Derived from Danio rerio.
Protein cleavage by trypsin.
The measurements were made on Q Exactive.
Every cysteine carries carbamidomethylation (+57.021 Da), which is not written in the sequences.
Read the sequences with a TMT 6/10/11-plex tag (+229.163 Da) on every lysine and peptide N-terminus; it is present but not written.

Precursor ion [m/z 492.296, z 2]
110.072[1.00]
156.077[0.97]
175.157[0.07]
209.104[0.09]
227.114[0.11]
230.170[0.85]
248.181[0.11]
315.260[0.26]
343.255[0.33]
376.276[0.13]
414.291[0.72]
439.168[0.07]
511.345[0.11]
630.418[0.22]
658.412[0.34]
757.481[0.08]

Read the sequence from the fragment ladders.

The precursor m/z of 492.296 at charge 2+ translates to a neutral mass of 982.577 Da.

From the N-terminus, the b series, with one proton (1.007) as its origin:
b1 343.255: +342.248 = L/I with the terminal +229.16
b2 414.291: +71.036 = A
b3 511.345: +97.054 = P
b4 658.412: +147.067 = F
b5 757.481: +99.069 = V
Spacing between the final b ion and MH+ minus water: 208.09 = a gap that may be A + H (this step gives no order)

Result: LAPFV[208.09 Da], incomplete where a mass is shown. L is written for L/I.

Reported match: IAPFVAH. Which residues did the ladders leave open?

AH accounts for the 208.09 gap (calc. 208.096).
Peptide mass: 982.580 Da (calculated).

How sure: secure, 99%
Fragment annotation: imm(H) at 110.072, y1 at 156.077, y2-18 at 209.104, y2 at 227.114, tag ion at 230.170, a1 at 315.260, b1 at 343.255, b2 at 414.291, b3 at 511.345, a4 at 630.418, b4 at 658.412, b5 at 757.481